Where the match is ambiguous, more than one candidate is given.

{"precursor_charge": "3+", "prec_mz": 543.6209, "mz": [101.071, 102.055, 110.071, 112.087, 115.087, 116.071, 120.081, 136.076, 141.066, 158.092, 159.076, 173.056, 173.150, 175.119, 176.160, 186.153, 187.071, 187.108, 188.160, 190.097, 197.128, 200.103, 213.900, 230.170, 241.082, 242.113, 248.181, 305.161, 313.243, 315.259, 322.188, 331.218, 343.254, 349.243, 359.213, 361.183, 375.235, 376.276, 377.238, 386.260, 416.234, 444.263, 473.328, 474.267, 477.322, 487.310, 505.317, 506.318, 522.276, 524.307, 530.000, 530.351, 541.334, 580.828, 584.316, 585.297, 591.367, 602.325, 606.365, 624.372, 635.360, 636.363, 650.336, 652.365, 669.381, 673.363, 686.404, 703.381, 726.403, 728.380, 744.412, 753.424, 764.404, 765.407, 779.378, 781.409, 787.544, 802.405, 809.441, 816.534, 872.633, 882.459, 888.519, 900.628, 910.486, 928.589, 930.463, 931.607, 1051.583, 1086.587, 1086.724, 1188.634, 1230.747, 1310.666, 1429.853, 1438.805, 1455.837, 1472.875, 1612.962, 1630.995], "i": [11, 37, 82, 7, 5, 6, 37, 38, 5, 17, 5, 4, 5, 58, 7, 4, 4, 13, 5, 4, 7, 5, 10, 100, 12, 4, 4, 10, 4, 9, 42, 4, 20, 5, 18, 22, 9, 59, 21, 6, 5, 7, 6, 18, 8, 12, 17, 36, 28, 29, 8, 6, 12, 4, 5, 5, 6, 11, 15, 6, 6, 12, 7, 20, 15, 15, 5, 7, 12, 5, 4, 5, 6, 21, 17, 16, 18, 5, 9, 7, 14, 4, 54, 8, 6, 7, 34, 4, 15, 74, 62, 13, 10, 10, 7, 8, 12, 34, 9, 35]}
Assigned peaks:
mz,ion
101.071,Imm-Q
102.055,Imm-E
112.087,Imm-R-NH3
136.076,Imm-Y
158.092,y1-NH3
175.119,y1
230.170,tag ion
315.259,a1
343.254,b1
361.183,y3
474.267,y4
506.318,b2
584.316,y5-H2O
585.297,y5-NH3
602.325,y5
669.381,b3
673.363,y6
726.403,b4
802.405,y7
809.441,b5-H2O
Best hit: [+229.1629]-IYYGTEAQIGER (99%)
Mods: a TMT 6/10/11-plex tag on the N-terminus | Precursor error: -0.0 ppm | Cleavages seen: 10 of 11 | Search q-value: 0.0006 | Source protein: Protein-glutamine gamma-glutamyltransferase K (TGM1, P22735) | Position in protein: 275-286 | Stretches of unproven order: G10-E11

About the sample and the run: The specimen is from Homo sapiens. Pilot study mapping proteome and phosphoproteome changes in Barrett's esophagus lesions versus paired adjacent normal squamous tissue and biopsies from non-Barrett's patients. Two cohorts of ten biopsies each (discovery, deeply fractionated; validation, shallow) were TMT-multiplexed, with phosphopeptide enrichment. The protein sample was treated with trypsin for digestion. Instrument | Q Exactive HF-X. The peak lists were processed by MaxQuant, which moves fragments of known charge to their 1+ m/z.